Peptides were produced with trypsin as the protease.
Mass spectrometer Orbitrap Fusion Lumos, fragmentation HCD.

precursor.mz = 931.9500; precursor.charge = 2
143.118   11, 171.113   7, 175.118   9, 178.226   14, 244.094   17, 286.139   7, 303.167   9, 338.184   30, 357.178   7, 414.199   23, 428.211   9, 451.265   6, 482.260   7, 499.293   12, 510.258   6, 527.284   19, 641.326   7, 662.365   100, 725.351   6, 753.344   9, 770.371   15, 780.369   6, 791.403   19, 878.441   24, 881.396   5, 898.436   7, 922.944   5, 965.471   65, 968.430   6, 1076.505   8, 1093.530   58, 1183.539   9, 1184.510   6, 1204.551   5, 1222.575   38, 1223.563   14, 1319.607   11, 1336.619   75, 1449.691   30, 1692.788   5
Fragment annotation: 143.12 -> a2, 171.11 -> b2, 175.12 -> y1, 244.09 -> int DQ, 286.14 -> b3, 338.18 -> y2, 357.18 -> int DQL, 414.20 -> b4, 451.27 -> y3, 499.29 -> a5, 510.26 -> b5-NH3, 527.28 -> b5, 641.33 -> b6, 662.37 -> y5, 725.35 -> y12(2+), 753.34 -> b7-NH3, 770.37 -> b7, 780.37 -> y13-H2O(2+), 791.40 -> y6, 878.44 -> y7, 881.40 -> b8-NH3, 898.44 -> b8, 922.94 -> precursor-H2O(2+), 965.47 -> y8, 968.43 -> b9-NH3, 1076.51 -> y9-NH3, 1093.53 -> y9, 1183.54 -> b11-H2O, 1184.51 -> b11-NH3, 1204.55 -> y10-H2O, 1222.58 -> y10, 1319.61 -> y11-NH3, 1336.62 -> y11, 1449.69 -> y12, 1692.79 -> y14
Top candidate: AVDQLNEQSSEPNIYR (confident)
Calculated mass: 1861.8806 Da | Share of listed intensity explained: 93% | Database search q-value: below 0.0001 | Residues whose order the peaks leave open: A1-V2, P12-N13